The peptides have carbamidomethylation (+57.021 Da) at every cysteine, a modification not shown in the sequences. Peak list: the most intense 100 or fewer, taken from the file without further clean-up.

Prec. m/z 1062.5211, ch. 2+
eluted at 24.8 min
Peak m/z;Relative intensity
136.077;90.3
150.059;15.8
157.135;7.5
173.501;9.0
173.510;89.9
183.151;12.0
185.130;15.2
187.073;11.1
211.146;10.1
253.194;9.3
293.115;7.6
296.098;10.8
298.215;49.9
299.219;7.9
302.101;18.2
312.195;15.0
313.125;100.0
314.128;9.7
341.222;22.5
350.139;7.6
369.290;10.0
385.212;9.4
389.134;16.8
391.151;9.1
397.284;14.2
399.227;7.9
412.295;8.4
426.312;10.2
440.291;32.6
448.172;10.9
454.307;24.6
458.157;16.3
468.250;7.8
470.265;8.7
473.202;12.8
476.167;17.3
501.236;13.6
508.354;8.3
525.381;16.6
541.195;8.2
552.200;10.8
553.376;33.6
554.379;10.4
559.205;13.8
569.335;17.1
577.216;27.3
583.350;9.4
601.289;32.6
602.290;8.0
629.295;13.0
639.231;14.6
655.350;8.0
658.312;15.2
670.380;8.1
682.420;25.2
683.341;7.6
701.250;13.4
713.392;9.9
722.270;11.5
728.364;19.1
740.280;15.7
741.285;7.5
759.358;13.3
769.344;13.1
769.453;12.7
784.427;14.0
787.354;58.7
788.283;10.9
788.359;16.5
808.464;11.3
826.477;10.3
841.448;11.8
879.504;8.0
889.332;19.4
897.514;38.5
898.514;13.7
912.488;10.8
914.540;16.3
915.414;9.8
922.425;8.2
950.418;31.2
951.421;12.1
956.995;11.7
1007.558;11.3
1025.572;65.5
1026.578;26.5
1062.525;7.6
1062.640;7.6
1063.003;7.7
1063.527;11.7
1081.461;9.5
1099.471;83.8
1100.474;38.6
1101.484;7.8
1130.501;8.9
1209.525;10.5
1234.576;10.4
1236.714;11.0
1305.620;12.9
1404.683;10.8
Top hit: LAIVGVESGAQPITSSDGEYM [0.99]
Formula: C91H146N22O34S; Calculated monoisotopic mass: 2123.0093 Da; Precursor error: +8.7 ppm; Backbone bonds with an ion: 15 of 20; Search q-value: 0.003; Protein match: Asparagine synthetase [glutamine-hydrolyzing] 1 (ASN1, P49089); Protein's organism: Saccharomyces cerevisiae; Precursor neutral mass: 2123.028 Da; Specificity: one end was not made by the enzyme; Residues whose order the peaks leave open: L1-A2, P12-I13, S16-E19
Fragment assignments: 150.059: y_1, 313.125: y_2, 701.250: y_6, 788.283: y_7, 889.332: y_8, 1099.471: y_10, 185.130: b_2, 298.215: b_3, 397.284: b_4, 454.307: b_5, 553.376: b_6, 682.420: b_7, 769.453: b_8, 826.477: b_9, 897.514: b_10, 1025.572: b_11, 1081.461: y_10-H2O, 1209.525: y_11-H2O, 808.464: b_9-H2O, 879.504: b_10-H2O, 1007.558: b_11-H2O, 157.135: a_2, 369.290: a_4, 426.312: a_5, 525.381: a_6, 1062.525: precursor^2, 302.101: int DGE, 312.195: int PIT, 341.222: int AIVG, 350.139: int GEY, 385.212: int VGVE, 389.134: int SDGE, 391.151: int TSSD, 399.227: int PITS, 601.289: int PITSSD, 136.077: imm(Y), 299.219: b_3 13C, 314.128: y_2 13C, 554.379: b_6 13C, 602.290: int PITSSD 13C, 898.514: b_10 13C, 1026.578: b_11 13C, 1100.474: y_10 13C, 1101.484: y_10 13C2

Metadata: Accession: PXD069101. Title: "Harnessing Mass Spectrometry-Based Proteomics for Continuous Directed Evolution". Sample origin: Saccharomyces cerevisiae. Yeast OrthoRep populations carrying the Arabidopsis methionine synthases AtMS1 or AtMS2 were continuously evolved under rising selenomethionine in methionine-free medium. Label-free untargeted proteomics compared evolved with unevolved (starter) populations of each enzyme to assess target enzyme abundance and host methionine metabolic adaptation. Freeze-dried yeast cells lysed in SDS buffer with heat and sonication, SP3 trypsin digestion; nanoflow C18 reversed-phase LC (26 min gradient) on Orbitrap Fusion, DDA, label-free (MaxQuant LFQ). The digestion used trypsin. The method of fragmentation was HCD.